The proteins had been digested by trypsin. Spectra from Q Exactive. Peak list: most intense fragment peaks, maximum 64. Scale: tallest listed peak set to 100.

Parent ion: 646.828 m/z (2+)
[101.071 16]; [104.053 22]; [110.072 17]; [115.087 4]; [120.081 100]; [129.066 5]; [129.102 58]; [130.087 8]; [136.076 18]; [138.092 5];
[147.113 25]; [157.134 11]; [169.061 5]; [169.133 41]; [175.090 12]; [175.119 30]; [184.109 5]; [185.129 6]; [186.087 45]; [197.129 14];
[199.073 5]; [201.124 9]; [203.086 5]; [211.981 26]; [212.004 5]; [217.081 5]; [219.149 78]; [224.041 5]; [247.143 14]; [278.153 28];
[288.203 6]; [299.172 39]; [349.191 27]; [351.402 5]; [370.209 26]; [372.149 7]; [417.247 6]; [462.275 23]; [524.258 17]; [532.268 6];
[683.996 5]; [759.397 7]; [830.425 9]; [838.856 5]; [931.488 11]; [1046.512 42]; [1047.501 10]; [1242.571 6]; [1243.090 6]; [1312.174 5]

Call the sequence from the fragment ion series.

With m/z 646.828 and charge 2+, the precursor has a neutral mass of 1291.641 Da.

y ladder, starting at 19.018 for water plus a proton, read from the C-terminus:
y1 175.119: +156.101 = R
y2 288.203: +113.084 = L/I
y3 417.247: +129.044 = E
y4 532.268: +115.021 = D
y6 759.397: +227.129 = a mass that would fit A + R, or L/I + N, or Q + V
y7 830.425: +71.028 = A
y8 931.488: +101.063 = T
y9 1046.512: +115.024 = D
Last y -> MH+ (whole peptide): 246.14 = a mass that would fit F + V

Sequence with mass gaps: [gap 246.14]DTA[gap 227.129]DELR. L is written for L/I.

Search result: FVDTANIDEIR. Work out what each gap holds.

The gap of 246.14 is FV, calculated 246.137.
The gap of 227.129 is NI, calculated 227.127.
Calculated mass 1291.641 Da; observed 1291.641 Da.

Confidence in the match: 0.99
Fragment ions: immonium F (120.081), a2 (219.149), y9 (1046.512), int ANI (299.172), y1 (175.119), b2 (247.143), y8 (931.488), y7 (830.425), y6 (759.397), y3 (417.247), y4 (532.268), y2 (288.203)